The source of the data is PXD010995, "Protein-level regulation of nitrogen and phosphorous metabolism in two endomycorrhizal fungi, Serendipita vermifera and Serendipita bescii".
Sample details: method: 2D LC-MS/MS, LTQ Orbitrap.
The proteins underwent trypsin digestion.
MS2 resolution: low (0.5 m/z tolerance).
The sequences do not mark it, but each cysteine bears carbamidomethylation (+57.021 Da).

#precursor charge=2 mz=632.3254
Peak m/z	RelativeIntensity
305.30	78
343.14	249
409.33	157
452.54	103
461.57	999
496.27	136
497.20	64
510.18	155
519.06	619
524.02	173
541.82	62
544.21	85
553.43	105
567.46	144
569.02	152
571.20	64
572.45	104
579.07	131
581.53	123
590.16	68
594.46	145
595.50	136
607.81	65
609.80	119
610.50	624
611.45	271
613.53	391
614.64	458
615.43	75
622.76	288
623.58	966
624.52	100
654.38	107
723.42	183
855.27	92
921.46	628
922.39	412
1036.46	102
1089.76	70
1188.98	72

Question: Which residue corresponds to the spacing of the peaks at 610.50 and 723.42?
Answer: Peak-to-peak difference 112.92; matches leucine or isoleucine (L/I), residue mass 113.08.

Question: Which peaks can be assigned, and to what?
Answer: 461.57 [y9²⁺]; 623.58 [p-H2O²⁺]; 921.46 [y9]; 610.50 [y6]; 519.06 [y10²⁺]; 922.39 [y9 M+1]; 611.45 [y6 M+1]; 343.14 [b3]; 723.42 [y7]; 409.33 [y3]; 496.27 [y4]; 654.38 [b6]; 553.43 [y5]; 1036.46 [y10]; 1089.76 [b11]

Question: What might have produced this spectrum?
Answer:
1) LNDPTIGGSPHR (prob. 99%)

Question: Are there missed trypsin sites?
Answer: No.

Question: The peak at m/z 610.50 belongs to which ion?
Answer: For m/z 610.50, the assignment is y6: the last 6 residues (GGSPHR), charge 1+.